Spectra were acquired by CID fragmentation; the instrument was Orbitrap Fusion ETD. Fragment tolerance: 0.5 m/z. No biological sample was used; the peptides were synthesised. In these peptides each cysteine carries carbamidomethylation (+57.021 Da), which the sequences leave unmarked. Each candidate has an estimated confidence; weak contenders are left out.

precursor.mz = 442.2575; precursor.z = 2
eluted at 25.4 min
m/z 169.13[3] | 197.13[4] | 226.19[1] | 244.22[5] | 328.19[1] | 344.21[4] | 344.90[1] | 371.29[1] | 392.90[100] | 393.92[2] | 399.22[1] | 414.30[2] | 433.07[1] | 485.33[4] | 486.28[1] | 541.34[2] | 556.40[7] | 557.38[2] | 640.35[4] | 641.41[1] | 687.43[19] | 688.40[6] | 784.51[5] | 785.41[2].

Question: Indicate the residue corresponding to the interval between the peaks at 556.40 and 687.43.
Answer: The gap equals 131.03 and corresponds to methionine (M), which has a residue mass of 131.04.

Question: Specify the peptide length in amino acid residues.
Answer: Number of residues: 9.

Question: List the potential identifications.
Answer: VPMAAAVPK [0.99]

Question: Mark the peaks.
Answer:
a2: 169.13
b2: 197.13
y2: 244.22
b3: 328.19
y7++: 344.21
y8++: 392.90
b4: 399.22
y5: 485.33
y5 iso1: 486.28
b6: 541.34
y6: 556.40
y6 iso1: 557.38
b7: 640.35
b7 iso1: 641.41
y7: 687.43
y7 iso1: 688.40
y8: 784.51
y8 iso1: 785.41